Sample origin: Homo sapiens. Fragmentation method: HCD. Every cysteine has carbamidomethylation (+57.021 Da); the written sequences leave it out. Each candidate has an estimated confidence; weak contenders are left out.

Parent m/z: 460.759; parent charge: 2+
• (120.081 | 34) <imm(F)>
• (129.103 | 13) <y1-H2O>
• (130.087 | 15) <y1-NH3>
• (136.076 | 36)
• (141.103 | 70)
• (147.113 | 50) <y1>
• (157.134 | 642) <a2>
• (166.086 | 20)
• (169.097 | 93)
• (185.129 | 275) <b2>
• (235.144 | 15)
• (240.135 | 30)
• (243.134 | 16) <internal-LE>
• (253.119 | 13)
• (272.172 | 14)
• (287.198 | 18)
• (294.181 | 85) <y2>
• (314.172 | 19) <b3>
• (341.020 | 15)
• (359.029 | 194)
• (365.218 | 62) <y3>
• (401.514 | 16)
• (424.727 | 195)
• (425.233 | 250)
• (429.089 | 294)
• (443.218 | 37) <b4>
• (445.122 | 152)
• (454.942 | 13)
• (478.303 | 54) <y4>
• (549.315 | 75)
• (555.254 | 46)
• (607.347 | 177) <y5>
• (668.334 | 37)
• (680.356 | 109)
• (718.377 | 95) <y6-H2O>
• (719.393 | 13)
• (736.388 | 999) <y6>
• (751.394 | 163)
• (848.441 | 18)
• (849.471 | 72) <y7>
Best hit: ALEELAFK (prob. 99%)
PTMs: none; Formula: C43H69N9O13; Intensity explained: 58%; Bond coverage: 7 of 7; From protein: Dynactin subunit 1 (DCTN1, Q14203); Protein positions: 865-872